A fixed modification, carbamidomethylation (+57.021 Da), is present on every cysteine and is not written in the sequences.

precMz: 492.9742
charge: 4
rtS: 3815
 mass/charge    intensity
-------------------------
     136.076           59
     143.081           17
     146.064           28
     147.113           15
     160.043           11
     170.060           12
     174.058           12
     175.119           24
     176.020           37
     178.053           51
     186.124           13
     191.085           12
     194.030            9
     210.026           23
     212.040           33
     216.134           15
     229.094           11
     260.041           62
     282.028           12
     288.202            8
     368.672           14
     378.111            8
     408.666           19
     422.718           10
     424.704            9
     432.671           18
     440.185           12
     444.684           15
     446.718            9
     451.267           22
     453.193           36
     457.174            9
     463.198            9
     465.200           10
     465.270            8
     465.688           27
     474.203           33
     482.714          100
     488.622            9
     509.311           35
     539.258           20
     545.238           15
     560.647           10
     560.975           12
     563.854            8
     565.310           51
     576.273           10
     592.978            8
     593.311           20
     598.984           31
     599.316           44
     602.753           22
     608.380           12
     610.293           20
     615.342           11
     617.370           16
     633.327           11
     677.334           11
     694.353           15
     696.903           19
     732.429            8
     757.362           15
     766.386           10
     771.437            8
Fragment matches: 288.202 [y2 +RL] | 451.267 [y3 +Y] | 565.310 [y4 +N] | 694.353 [y5 +E] | 216.134 [b2 +SK] | 545.238 [b9++] | 602.753 [b10++ +D] | 136.076 [imm. Y]
Peptide candidates:
1. SKNEEKEEDDAENYRL, 0.90
Modified residues: none; Molecular formula: C80H125N23O35; Error: -1.6 ppm; Share of listed intensity explained: 16%; Backbone bonds with an ion: 7 of 15; Source protein: Dimethyladenosine transferase 1, mitochondrial (TFB1M, Q8WVM0); Location: 331-346; Species: Homo sapiens; Order not fixed by the main ion series: S1-K2, N3-D9, R15-L16

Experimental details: Species in the dataset: Homo sapiens and Mus musculus. The peptides come from proteins digested with trypsin. MS instrument: Q Exactive.